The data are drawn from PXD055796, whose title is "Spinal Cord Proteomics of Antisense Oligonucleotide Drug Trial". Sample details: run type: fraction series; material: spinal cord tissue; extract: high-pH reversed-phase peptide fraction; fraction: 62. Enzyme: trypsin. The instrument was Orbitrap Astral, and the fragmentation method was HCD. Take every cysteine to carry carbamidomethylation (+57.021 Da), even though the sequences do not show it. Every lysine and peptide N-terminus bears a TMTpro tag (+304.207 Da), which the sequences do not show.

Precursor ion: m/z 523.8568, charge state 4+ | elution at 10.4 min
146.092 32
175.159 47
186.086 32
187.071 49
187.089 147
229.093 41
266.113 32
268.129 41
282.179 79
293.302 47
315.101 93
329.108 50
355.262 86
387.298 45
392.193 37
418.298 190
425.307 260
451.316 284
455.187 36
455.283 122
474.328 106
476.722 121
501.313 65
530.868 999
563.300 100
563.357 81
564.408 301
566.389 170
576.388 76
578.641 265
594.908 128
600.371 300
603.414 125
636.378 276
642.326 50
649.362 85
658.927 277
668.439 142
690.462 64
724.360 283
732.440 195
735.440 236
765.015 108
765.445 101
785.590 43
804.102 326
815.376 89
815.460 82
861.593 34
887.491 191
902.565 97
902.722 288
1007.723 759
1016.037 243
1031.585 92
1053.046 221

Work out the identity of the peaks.
  451.316 y1+ +K
  564.408 y2+ +L
  474.328 b3++ +KLP
  530.868 b4++ +L
  566.389 b5++ +A
  594.908 b6++ +G
  658.927 b7++ +Q
  765.015 b9++ +VL
  282.179 internal-PLA

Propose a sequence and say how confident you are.
#1 KLPLAGQVLLK (99%)

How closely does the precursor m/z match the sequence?
The theoretical value, m/z 523.8564, yields a relative error of +0.8 ppm.